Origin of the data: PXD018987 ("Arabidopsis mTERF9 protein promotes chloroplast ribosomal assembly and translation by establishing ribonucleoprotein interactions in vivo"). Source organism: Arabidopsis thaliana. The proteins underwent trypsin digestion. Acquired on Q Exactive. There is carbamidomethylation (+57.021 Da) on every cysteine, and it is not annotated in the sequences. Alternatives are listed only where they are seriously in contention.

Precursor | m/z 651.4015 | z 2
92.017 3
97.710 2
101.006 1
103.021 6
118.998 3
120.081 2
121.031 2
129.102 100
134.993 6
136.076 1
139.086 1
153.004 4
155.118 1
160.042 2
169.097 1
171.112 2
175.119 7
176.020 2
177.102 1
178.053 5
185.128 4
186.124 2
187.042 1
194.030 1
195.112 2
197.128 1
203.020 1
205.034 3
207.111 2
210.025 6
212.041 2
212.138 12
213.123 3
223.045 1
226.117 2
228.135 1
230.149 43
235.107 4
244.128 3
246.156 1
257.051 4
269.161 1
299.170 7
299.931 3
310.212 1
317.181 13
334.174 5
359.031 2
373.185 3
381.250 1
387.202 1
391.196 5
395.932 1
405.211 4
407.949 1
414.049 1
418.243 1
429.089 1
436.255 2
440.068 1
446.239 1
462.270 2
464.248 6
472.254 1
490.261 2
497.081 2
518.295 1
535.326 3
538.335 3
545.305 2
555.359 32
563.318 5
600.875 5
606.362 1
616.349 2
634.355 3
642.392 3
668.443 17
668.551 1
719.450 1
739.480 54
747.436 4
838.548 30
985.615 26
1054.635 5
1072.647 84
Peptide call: TKSFVALPVIAR
How sure: near certain
Intensity explained: 66%; Neutral mass: 1300.788 Da
Annotated peaks: 120.081 -> immonium F; 171.112 -> internal VA; 175.119 -> y1; 185.128 -> internal AL; 197.128 -> internal PV; 207.111 -> internal SF-CO; 212.138 -> b2-H2O; 213.123 -> b2-NH3; 230.149 -> b2; 235.107 -> internal SF; 246.156 -> y2; 299.170 -> b3-H2O; 310.212 -> internal LPV; 317.181 -> b3; 334.174 -> internal SFV; 381.250 -> internal VALP; 405.211 -> internal SFVA; 436.255 -> a4; 446.239 -> b4-H2O; 462.270 -> internal KSFV; 464.248 -> b4; 535.326 -> a5; 538.335 -> y5-NH3; 545.305 -> b5-H2O; 555.359 -> y5; 563.318 -> b5; 600.875 -> y11 2+; 606.362 -> a6; 616.349 -> b6-H2O; 634.355 -> b6; 642.392 -> parent-H2O 2+; 668.443 -> y6; 739.480 -> y7; 747.436 -> b7; 838.548 -> y8; 985.615 -> y9; 1054.635 -> y10-H2O; 1072.647 -> y10